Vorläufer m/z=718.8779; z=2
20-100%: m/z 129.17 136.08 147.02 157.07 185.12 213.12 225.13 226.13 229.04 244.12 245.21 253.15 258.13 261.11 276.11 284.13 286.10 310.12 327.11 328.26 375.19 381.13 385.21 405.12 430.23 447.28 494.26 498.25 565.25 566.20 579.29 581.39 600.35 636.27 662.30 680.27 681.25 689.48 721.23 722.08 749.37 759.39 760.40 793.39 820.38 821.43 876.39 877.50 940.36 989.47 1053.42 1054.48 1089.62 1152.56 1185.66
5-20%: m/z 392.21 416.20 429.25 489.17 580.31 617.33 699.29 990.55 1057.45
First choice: DHGAIALAALENNK
Probability: 99%
Mods: none | Molecular formula: C61H101N19O21 | Monoisotopic mass: 1435.7419 Da | Precursor error: -0.5 ppm | Share of listed intensity explained: 24% | Protein match: Oxidoreductase-like (Tery_0913, Q117L2) | Location: 87-100 | Precursor neutral mass: 1435.741 Da | Order not shown by the fragments: D1-H2, L10-E11
Peaks accounted for: {"y1-H2O": 129.17, "y1": 147.02, "a2": 225.13, "b2": 253.15, "y2": 261.11, "b3": 310.12, "y3": 375.19, "b4": 381.13, "b5": 494.26, "b6": 565.25, "y5-NH3": 600.35, "y5": 617.33, "b8": 749.37, "y7": 759.39, "b9": 820.38}

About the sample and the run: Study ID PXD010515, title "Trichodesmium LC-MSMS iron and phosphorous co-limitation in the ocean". Origin (species): Trichodesmium erythraeum IMS101. Sample conditions: strain: IMS101. The enzyme used for digestion was trypsin. Source instrument: Orbitrap Fusion. Fragment masses are of low resolution, good to about 0.5 m/z.